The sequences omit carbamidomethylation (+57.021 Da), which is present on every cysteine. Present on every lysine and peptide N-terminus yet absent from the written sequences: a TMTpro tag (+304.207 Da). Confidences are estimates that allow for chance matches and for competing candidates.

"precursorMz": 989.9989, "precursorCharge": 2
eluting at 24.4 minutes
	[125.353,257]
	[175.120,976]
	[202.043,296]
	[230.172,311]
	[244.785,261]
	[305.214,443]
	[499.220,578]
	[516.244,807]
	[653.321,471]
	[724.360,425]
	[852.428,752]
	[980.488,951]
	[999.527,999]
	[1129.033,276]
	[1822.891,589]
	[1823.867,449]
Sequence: SCTAQQPATTLPEDR
How sure: 90%
Molecular formula: C75[13C]7H136N22[15N]2O30S; Calculated mass: 1977.9750 Da; Precursor mass error: +4.1 ppm; Share of listed intensity explained: 72%; Backbone bonds with an ion: 6 of 14; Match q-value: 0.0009; Protein: Protein piccolo (Pclo, Q9QYX7); Measured neutral mass: 1977.983 Da
Fragment assignments: 175.120 (y1); 305.214 (whole tag); 499.220 (y4-NH3); 516.244 (y4); 653.321 (b3); 724.360 (b4); 852.428 (b5); 980.488 (b6); 999.527 (y9)

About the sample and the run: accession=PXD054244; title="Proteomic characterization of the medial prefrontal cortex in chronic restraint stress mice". The sample derives from Mus musculus. Experimental condition: material: medial prefrontal cortex. Proteins were digested with trypsin. MS instrument: Orbitrap Fusion Lumos.